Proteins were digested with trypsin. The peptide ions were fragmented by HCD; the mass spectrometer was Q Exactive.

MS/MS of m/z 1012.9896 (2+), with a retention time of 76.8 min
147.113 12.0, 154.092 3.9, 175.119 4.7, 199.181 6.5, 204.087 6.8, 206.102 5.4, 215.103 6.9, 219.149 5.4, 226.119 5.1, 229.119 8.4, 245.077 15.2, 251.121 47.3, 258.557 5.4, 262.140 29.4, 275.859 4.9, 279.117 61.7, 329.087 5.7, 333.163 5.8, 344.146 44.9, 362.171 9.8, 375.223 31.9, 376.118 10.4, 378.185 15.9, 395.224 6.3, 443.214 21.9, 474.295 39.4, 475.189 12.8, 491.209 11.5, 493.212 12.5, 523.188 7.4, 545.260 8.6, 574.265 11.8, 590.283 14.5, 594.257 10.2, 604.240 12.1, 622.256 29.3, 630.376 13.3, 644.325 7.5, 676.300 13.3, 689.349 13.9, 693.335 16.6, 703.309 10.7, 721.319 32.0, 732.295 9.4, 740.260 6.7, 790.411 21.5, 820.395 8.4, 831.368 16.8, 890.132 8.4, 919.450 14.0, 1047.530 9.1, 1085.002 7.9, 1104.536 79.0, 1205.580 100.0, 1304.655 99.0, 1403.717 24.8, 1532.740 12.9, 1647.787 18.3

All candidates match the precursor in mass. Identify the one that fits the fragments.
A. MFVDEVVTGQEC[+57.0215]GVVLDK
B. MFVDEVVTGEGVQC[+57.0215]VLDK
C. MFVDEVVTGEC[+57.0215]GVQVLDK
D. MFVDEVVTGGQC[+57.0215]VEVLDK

A; MFVDEVVTGQEC[+57.0215]GVVLDK. In terms of matched b and y ions, the counts are 19 for A, 17 for B, 17 for C and 17 for D.

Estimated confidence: 99%
Matched peaks:
| m/z | ion |
|---|---|
| 147.113 | y_1 +K |
| 262.140 | y_2 +D |
| 375.223 | y_3 +L |
| 474.295 | y_4 +V |
| 630.376 | y_6 +GV |
| 790.411 | y_7 +C[+57.0215] |
| 919.450 | y_8 +E |
| 1104.536 | y_10 +GQ |
| 1205.580 | y_11 +T |
| 1304.655 | y_12 +V |
| 1403.717 | y_13 +V |
| 1532.740 | y_14 +E |
| 1647.787 | y_15 +D |
| 279.117 | b_2 +MF |
| 378.185 | b_3 +V |
| 493.212 | b_4 +D |
| 622.256 | b_5 +E |
| 721.319 | b_6 +V |
| 820.395 | b_7 +V |
| 644.325 | y_12-17^2 |
| 604.240 | b_5-18 |
| 703.309 | b_6-18 |
| 251.121 | a_2 |
| 594.257 | a_5 |
| 215.103 | int VD |
| 229.119 | int EV |
| 245.077 | int DE |
| 344.146 | int VDE |
| 362.171 | int FVD |
| 443.214 | int VDEV |